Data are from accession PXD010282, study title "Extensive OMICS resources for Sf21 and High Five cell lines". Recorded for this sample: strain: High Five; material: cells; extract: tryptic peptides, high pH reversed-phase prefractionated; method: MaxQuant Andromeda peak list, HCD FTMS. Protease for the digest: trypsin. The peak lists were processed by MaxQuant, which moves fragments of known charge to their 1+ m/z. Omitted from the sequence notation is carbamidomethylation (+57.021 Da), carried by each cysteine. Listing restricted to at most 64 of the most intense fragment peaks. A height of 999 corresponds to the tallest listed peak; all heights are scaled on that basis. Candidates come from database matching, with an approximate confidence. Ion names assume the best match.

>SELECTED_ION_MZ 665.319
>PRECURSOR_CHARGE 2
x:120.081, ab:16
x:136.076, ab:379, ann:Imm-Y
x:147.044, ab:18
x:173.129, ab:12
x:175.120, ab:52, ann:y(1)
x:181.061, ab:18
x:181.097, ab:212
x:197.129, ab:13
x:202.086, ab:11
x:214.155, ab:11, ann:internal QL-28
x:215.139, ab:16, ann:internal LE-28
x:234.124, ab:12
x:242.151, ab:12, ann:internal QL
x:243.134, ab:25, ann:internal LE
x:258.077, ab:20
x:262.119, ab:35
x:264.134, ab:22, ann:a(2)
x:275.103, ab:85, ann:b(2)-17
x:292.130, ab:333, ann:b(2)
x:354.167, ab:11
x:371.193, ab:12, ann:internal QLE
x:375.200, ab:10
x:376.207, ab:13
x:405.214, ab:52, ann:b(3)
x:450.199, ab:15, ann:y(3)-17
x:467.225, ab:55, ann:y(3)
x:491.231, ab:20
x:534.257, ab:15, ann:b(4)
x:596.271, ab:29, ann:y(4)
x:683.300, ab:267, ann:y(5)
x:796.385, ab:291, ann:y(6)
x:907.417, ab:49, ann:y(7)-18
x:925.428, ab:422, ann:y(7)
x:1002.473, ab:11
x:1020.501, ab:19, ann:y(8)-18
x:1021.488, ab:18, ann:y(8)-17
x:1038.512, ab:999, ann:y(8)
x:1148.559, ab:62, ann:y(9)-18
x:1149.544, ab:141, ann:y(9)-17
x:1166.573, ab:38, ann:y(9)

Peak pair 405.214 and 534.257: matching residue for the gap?
The step is 129.043; glutamate (E) has residue mass 129.043 and matches it.

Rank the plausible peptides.
YQLEISEYER (99%)

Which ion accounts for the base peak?
The peak at m/z 1038.512 is the ion y(8), which here means the last 8 residues (LEISEYER), charge 1+.

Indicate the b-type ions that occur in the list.
b2, b3 and b4.

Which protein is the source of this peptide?
Protein FAM177A1 (LOC113495653, A0A7E5VPP3, Trichoplusia ni), residues 88 to 97.